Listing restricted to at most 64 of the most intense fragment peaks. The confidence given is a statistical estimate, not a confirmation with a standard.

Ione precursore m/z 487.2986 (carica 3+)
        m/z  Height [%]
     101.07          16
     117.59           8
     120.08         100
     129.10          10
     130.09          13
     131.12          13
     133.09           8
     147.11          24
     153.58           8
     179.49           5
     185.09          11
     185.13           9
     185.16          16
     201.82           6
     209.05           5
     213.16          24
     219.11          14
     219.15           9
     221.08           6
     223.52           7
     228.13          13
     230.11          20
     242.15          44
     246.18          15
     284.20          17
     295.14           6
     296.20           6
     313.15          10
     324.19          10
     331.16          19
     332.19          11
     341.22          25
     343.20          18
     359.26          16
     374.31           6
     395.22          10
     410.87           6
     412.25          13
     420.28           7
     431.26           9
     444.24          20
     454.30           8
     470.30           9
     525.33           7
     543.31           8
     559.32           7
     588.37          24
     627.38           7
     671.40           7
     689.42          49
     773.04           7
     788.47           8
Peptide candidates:
1) LQVLAFVTTQLVK	secure, 99%
PTMs: none | Formula: C69H118N16O18 | Error: -4.8 ppm | Intensity explained: 77% | Source protein: Putative Nitrite oxidoreductase, cytochrome c containing membrane subunit (NITMOv2_3640, A0A0K2GHE3) | Precursor neutral mass: 1458.874 Da | Order not fixed by the main ion series: L1-Q2, A5-V7, T9-Q10
Ions assigned: 147.11: y1 | 246.18: y2 | 359.26: y3 | 588.37: y5 | 689.42: y6 | 242.15: b2 | 341.22: b3 | 454.30: b4 | 129.10: y1-H2O | 130.09: y1-NH3 | 470.30: y4-NH3 | 671.40: y6-H2O | 324.19: b3-NH3 | 185.13: internal-LA | 185.16: internal-VL-CO | 213.16: internal-VL | 219.11: internal-AF | 228.13: internal-QV | 230.11: internal-TQ | 284.20: internal-VLA | 313.15: internal-TTQ-H2O | 331.16: internal-TTQ | 332.19: internal-LAF | 343.20: internal-TQL | 412.25: internal-QVLA | 431.26: internal-VLAF | 444.24: internal-TTQL | 101.07: imm(Q) | 120.08: imm(F)

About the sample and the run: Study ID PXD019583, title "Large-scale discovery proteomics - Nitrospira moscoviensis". Origin (species): Nitrospira moscoviensis. The proteins were cleaved with trypsin. Tandem mass spectra were obtained on Q Exactive.